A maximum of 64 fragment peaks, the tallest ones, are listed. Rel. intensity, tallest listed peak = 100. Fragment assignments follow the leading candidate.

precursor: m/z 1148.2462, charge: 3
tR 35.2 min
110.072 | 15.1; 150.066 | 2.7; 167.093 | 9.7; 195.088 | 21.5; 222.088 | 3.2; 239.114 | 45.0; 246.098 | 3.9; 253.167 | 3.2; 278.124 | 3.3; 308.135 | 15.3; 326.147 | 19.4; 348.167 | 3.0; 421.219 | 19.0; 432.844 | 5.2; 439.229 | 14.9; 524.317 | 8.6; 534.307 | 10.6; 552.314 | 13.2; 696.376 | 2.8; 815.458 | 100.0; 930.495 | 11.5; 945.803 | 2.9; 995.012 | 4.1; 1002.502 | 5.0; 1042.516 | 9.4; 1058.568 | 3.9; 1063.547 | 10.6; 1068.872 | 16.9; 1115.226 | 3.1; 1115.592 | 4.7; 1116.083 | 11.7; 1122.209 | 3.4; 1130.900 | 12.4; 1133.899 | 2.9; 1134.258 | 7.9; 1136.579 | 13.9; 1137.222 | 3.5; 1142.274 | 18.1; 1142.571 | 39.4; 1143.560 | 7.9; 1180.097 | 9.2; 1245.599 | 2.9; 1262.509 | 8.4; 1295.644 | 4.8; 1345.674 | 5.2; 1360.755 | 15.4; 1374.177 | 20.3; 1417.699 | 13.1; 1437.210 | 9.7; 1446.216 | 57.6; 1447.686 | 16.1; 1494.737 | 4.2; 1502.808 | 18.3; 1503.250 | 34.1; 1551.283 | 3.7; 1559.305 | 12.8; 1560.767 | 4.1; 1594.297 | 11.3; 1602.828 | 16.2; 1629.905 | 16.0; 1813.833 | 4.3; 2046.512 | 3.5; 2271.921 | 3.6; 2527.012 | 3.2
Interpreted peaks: y(10) = 1063.547, y(15) = 1629.905, y(15)++ = 815.458, y(19)++ = 1058.568, y(20)++ +N = 1115.592, y(21)++ +E = 1180.097, y(24)++ +TTE = 1345.674, y(25)++ +G = 1374.177, y(26)++ +S = 1417.699, y(27)++ +G = 1446.216, y(29)++ +LL = 1559.305, y(30)++ +S = 1602.828, y(30)+++ = 1068.872, b(2) +TH = 239.114, b(3) +S = 326.147, b(4) +L = 439.229, b(5) +L = 552.314, b(7) +GS = 696.376, b(17) = 1813.833, y(27)-H2O++ = 1437.210, y(30)-NH3++ = 1594.297, b(3)-H2O = 308.135, b(4)-H2O = 421.219, b(5)-H2O = 534.307, a(5) = 524.317, precursor-NH3+++ = 1142.571, Imm-H = 110.072
Peptide call: THSLLGSGTTEENKENDLRPSLPQSYAATVAR - high
Modifications: none
Calculated monoisotopic mass: 3441.7124 Da
Error: +1.3 ppm
Explained intensity: 64%
Organism: Homo sapiens
Neutral mass: 3441.717 Da
Residues whose order the peaks leave open: T1-H2, T9-E11, K14-D17, L18-L22, P23-R32

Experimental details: organism=Homo sapiens. The digestion used trypsin. The fragments were produced by HCD.